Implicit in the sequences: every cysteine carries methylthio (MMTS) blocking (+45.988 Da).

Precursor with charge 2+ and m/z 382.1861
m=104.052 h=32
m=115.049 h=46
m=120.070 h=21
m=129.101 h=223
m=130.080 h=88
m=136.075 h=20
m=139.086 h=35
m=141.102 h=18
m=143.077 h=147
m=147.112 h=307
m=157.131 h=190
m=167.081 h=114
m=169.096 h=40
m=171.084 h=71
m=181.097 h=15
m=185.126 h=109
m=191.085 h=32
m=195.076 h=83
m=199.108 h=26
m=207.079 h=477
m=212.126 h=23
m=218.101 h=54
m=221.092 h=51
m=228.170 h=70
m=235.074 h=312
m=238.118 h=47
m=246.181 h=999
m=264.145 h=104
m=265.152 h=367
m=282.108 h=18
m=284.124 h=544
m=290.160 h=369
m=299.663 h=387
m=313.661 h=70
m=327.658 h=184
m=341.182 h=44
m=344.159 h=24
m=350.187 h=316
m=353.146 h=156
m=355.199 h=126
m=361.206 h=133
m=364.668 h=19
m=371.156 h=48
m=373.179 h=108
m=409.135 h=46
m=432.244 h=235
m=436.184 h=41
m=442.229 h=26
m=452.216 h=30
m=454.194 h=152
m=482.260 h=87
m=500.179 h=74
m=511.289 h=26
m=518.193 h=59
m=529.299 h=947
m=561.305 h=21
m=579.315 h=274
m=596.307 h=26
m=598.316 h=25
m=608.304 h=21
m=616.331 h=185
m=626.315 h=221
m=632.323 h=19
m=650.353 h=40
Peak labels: [(147.112, "y1"), (246.181, "y2"), (361.206, "y3"), (432.244, "y4"), (529.299, "y5"), (265.152, "y5++"), (616.331, "y6"), (235.074, "b2"), (518.193, "b5"), (129.101, "y1-H2O"), (228.170, "y2-H2O"), (511.289, "y5-H2O"), (598.316, "y6-H2O"), (299.663, "y6-H2O++"), (454.194, "b5-CH4SO"), (500.179, "b5-H2O"), (207.079, "a2"), (350.187, "precursor-CH4SO++"), (373.179, "precursor-H2O++"), (141.102, "int. PA-CO"), (169.096, "int. PA"), (284.124, "int. PAD"), (371.156, "int. SPAD"), (104.052, "immonium M")]
Top candidate: M(ox)SPADVK
Posterior probability: 99%
Modified residues: oxidation on M1
Elemental formula: C31H54N8O12S
Mass error: -0.7 ppm
Explained intensity: 66%
Backbone bonds with an ion: 6 of 6
Neutral mass: 762.358 Da
Termini: one end was not made by the enzyme

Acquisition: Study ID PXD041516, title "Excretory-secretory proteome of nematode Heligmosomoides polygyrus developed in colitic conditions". The origin of the sample is Heligmosomoides polygyrus bakeri. The sample: material: excretory-secretory products; time: L4 stage (6 days post infection). The protease used was trypsin. The instrument used was LTQ Orbitrap Elite.